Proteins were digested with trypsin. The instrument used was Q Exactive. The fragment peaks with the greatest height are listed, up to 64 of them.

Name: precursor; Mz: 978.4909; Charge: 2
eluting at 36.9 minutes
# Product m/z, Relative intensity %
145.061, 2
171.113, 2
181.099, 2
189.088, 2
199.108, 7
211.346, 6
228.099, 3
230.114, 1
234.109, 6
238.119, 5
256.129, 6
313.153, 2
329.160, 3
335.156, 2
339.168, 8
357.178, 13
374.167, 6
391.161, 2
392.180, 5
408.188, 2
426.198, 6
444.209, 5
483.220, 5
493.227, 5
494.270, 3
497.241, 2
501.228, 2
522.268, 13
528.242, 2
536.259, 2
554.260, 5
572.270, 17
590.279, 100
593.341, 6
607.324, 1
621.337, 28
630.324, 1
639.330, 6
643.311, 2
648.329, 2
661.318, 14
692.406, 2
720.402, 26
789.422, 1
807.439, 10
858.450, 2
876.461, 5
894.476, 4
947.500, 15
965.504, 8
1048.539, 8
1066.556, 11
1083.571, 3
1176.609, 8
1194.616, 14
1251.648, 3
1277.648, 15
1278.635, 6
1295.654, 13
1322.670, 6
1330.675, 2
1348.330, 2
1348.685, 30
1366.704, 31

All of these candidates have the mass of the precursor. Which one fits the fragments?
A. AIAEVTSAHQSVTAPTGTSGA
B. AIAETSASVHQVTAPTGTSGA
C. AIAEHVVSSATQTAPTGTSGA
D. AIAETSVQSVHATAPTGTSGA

Candidate C. How many b and y ions match? 10 for A, 10 for B, 17 for C and 10 for D.

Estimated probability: 99%
Explained peaks: 234.109 y3, 335.156 y4, 392.180 y5, 493.227 y6, 590.279 y7, 661.318 y8, 522.268 b5, 621.337 b6, 720.402 b7, 807.439 b8, 894.476 b9, 965.504 b10, 1066.556 b11, 1194.616 b12, 1295.654 b13, 648.329 b13(2+), 1366.704 b14, 374.167 y5-H2O, 572.270 y7-H2O, 643.311 y8-H2O, 789.422 b8-H2O, 876.461 b9-H2O, 947.500 b10-H2O, 1048.539 b11-H2O, 1176.609 b12-H2O, 1277.648 b13-H2O, 1278.635 b13-NH3, 639.330 b13-H2O(2+), 1348.685 b14-H2O, 494.270 a5, 593.341 a6, 692.406 a7, 145.061 int(SG), 171.113 int(PT-CO), 181.099 int(PT-H2O), 189.088 int(TS), 199.108 int(PT), 230.114 int(TQ), 238.119 int(PTG-H2O), 256.129 int(PTG), 357.178 int(PTGT), 444.209 int(PTGTS), 501.228 int(PTGTSG)